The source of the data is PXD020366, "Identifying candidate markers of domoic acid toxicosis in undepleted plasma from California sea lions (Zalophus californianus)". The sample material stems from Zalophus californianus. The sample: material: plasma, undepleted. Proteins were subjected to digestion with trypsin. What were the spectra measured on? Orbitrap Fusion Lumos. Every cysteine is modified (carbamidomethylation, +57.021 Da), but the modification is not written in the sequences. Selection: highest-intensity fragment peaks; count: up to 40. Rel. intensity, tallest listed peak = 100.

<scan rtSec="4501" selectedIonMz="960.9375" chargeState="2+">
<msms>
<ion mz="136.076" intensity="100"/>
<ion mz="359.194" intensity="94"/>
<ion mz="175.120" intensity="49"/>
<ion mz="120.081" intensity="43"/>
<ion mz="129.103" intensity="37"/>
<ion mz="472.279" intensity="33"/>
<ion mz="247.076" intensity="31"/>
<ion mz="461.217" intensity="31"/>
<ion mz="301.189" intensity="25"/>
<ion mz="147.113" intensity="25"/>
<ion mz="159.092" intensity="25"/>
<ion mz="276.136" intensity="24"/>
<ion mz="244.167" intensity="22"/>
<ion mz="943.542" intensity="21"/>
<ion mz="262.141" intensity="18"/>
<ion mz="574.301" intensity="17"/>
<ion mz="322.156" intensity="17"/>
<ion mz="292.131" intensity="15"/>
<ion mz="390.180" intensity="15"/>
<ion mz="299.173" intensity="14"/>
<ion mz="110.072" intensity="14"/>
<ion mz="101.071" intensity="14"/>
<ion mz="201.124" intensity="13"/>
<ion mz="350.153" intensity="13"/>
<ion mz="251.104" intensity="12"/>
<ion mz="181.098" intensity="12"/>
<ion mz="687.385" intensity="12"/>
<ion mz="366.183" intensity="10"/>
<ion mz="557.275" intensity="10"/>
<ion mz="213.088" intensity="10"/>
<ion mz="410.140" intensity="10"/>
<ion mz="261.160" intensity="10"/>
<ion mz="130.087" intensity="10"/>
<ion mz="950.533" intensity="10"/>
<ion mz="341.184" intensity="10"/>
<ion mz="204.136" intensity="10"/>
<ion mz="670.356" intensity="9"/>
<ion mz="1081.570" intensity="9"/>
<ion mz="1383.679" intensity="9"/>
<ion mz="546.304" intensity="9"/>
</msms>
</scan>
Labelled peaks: 147.11 -> y1, 262.14 -> y2, 359.19 -> y3, 472.28 -> y4, 950.53 -> y8, 1383.68 -> y12, 247.08 -> b2, 410.14 -> b3, 129.10 -> y1-H2O, 130.09 -> y1-NH3, 341.18 -> y3-H2O, 213.09 -> int PD, 261.16 -> int FI, 292.13 -> int YQ, 350.15 -> int MAF, 366.18 -> int AFF, 101.07 -> immonium Q, 120.08 -> immonium F, 136.08 -> immonium Y
ID: MDYQGNMMAFFILPDK (confident, 99%)
Modifications: none | Intensity explained: 58% | Cleavages seen: 8 of 15 | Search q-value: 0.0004 | Species: Zalophus californianus | Observed mass: 1919.860 Da